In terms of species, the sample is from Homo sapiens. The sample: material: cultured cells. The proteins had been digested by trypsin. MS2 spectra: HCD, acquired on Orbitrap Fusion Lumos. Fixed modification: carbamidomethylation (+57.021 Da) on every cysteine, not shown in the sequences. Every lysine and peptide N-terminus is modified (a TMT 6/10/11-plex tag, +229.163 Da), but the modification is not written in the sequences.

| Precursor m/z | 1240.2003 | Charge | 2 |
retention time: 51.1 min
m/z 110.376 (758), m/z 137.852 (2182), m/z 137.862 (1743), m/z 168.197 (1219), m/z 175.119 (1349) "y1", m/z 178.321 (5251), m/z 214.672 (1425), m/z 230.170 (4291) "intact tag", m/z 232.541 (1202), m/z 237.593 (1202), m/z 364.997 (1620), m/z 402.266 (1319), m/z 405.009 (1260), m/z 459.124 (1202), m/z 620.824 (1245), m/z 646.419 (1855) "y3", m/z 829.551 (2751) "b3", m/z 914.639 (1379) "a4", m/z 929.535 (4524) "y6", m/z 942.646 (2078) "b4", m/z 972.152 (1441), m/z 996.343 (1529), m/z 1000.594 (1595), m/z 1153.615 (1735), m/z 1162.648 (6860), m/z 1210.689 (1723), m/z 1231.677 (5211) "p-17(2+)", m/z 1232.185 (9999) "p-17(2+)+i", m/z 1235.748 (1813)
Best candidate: LKEIYENMAPGENKR
Chance of being right: 90%
Formula: C101[13C]12H186N25[15N]3O31S
Calculated monoisotopic mass: 2478.3873 Da
Error: -0.5 ppm
Explained intensity: 47%
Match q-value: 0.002
Neutral mass: 2478.386 Da
Order not fixed by the main ion series: L1-E3, Y5-A9, P10-E12, N13-K14